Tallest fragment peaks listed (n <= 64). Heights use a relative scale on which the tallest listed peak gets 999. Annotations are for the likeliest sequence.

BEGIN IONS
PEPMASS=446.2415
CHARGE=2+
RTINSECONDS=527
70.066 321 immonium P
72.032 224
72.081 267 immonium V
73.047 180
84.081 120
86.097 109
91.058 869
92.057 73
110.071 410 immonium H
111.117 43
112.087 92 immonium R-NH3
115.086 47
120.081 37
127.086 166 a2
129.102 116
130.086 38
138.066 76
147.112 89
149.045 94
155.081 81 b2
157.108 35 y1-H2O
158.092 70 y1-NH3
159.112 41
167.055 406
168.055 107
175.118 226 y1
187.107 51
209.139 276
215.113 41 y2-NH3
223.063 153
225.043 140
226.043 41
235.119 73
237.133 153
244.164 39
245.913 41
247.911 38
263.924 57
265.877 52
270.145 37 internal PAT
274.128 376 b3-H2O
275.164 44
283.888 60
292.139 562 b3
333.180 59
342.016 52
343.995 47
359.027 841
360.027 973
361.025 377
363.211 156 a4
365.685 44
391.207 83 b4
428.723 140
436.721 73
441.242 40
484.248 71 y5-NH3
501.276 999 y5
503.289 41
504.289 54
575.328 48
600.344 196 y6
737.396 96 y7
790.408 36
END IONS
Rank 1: GPHVPATGR
Assignment confidence: 0.99
Calculated mass: 890.4722 Da; Intensity explained: 39%; Backbone bonds with an ion: 4 of 8; Protein: Threonine--tRNA ligase (thrS, A0A0K2G831); Residues: 182-190; Organism: Nitrospira moscoviensis

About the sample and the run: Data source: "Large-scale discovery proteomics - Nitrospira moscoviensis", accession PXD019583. The analysed material came from Nitrospira moscoviensis. Digestion: trypsin. Spectra from Q Exactive.